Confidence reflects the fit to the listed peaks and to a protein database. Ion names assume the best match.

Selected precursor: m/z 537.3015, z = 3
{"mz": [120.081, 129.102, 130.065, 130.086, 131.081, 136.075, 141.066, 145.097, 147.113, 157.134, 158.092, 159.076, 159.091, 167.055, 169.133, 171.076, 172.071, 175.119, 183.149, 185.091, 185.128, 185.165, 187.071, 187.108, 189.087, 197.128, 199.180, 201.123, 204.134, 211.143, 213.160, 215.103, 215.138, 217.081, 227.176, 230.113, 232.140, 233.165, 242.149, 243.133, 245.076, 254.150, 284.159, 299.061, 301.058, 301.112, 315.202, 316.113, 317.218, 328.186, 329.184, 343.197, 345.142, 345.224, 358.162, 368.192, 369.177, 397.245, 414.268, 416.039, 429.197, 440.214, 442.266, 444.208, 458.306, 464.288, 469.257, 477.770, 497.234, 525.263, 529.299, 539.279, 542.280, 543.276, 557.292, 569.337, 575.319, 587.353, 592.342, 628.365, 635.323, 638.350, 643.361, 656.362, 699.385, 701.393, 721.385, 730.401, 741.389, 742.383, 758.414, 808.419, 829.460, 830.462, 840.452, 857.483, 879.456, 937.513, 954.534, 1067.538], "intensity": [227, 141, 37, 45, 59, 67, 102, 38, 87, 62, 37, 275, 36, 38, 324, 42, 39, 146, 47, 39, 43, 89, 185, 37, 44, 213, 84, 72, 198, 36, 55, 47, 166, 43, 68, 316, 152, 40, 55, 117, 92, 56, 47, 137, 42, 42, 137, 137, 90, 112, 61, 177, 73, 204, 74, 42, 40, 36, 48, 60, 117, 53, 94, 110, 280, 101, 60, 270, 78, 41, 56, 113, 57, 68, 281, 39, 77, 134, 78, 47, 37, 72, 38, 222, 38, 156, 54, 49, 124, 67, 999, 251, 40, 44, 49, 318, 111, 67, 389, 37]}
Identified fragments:
175.12 y1
232.14 y2
345.22 y3
458.31 y4
587.35 y5
701.39 y6
758.41 y7
857.48 y8
954.53 y9
477.77 y9++
159.08 b2
230.11 b3
343.20 b4
442.27 b5
557.29 b6
656.36 b7
158.09 y1-NH3
569.34 y5-H2O
741.39 y7-NH3
840.45 y8-NH3
937.51 y9-NH3
469.26 y9-NH3++
141.07 b2-H2O
539.28 b6-H2O
638.35 b7-H2O
131.08 a2
315.20 a4
414.27 a5
529.30 a6
628.37 a7
157.13 int(AI-CO)
169.13 int(VP-CO)
172.07 int(GN)
185.13 int(AI)
185.17 int(IV-CO)
187.11 int(VD-CO)
197.13 int(VP)
199.18 int(LL-CO)
213.16 int(IV)
215.10 int(VD)
215.14 int(EL-CO)
227.18 int(LL)
242.15 int(GAI)
243.13 int(EL)
254.15 int(PVG)
301.11 int(GNE)
328.19 int(IVD)
368.19 int(PVGN)
497.23 int(PVGNE)
Leading candidate: TGAIVDVPVGNELLGR (prob. 0.99)
Modifications: none
Calculated mass: 1608.8835 Da
Error: -0.5 ppm
Share of listed intensity explained: 65%
Bond coverage: 14 of 15
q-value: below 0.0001
Source protein: ATP synthase subunit alpha (100118763, A0A7M6UW39)

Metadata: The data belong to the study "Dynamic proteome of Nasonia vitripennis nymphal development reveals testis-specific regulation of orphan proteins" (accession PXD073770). Organism: Nasonia vitripennis. The proteins had been digested by trypsin. Measurements were performed with Q Exactive HF as the instrument.